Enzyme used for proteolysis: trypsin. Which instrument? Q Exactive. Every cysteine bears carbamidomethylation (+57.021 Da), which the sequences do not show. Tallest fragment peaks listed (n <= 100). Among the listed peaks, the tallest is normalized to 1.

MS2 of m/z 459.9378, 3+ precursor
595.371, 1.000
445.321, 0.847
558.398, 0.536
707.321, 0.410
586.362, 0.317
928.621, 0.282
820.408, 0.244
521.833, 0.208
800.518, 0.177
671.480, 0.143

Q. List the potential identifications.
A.
1. GMFNKELIGKLK 99%

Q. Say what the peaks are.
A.
ion	m/z
y10²⁺	595.371
y4	445.321
y5	558.398
b6	707.321
y10-H2O²⁺	586.362
y8	928.621
b7	820.408
y9²⁺	521.833
y7	800.518
y6	671.480

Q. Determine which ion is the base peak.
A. m/z 595.371 is due to y10²⁺, that is, the last 10 residues (FNKELIGKLK), charge 2+.

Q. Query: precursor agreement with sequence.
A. The theoretical value, m/z 459.9356, yields a relative error of +4.8 ppm.

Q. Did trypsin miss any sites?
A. Count: 2. Location: after K5 and K10.

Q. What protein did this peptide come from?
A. Formate dehydrogenase, chloroplastic/mitochondrial (FDH1, Q9S7E4), residues 269 to 280 (not unique: other genes encoding it, 2).